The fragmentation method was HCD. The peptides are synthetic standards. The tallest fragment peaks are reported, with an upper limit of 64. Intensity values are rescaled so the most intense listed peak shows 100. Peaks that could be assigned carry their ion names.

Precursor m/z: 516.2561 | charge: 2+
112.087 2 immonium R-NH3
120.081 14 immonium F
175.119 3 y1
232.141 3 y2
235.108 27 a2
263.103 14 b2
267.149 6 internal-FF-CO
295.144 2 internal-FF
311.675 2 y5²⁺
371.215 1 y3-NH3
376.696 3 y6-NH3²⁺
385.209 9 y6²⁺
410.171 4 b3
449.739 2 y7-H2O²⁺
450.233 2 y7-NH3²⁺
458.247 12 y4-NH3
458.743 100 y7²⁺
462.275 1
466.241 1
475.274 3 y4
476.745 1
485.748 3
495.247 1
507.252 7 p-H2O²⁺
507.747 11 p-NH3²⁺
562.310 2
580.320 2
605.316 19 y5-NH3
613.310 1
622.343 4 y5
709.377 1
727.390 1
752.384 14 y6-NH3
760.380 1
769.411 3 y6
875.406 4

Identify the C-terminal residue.
Arginine (R).

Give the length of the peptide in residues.
The peptide has 8 residues.

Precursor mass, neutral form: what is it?
Result 1030.498 Da; calc: (m/z − 1.00728) × 2.

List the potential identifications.
DFFFSRGR, 0.99

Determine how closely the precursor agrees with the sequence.
Error in ppm: -0.8 (calculated m/z 516.2565).

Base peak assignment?
The peak at m/z 458.743 is the ion y7²⁺, which here means the last 7 residues (FFFSRGR), charge 2+.

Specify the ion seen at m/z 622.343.
The identity of the m/z 622.343 peak is y5: the last 5 residues (FSRGR), charge 1+.